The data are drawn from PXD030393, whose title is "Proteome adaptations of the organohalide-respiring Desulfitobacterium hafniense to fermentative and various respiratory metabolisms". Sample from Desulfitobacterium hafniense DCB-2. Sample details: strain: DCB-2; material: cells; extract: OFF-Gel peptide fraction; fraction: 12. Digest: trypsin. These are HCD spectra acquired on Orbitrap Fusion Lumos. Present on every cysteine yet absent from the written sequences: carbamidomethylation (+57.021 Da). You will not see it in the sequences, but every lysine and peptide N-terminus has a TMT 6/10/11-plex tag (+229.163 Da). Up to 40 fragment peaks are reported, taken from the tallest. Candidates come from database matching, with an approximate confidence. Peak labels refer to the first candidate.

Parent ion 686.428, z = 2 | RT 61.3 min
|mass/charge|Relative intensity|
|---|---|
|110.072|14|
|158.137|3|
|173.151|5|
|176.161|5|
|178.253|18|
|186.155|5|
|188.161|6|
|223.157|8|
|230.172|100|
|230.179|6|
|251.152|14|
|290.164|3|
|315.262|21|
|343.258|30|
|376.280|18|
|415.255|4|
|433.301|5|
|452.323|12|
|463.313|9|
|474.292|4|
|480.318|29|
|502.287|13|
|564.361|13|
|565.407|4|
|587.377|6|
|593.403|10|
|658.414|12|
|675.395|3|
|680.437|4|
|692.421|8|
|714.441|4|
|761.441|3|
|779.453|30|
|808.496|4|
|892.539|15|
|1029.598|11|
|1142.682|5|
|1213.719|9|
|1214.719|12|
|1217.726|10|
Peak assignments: immonium H = 110.072, int. HL-CO = 223.157, intact tag = 230.172, int. HL = 251.152, a1 = 315.262, b1 = 343.258, y1 = 376.280, a2 = 452.323, y2 = 463.313, b2 = 480.318, y3 = 564.361, a3 = 565.407, b3 = 593.403, y4-NH3 = 675.395, b4 = 680.437, y4 = 692.421, y5-H2O = 761.441, y5 = 779.453, b5 = 808.496, y6 = 892.539, y7 = 1029.598
Candidate peptides:
  LHLSQTSK - almost certain
Chemical formula: C55[13C]8H108N14[15N]2O17
Calculated monoisotopic mass: 1370.8287 Da
Matched intensity: 73%
Backbone bonds with an ion: 7 of 7
Taxon: Desulfitobacterium hafniense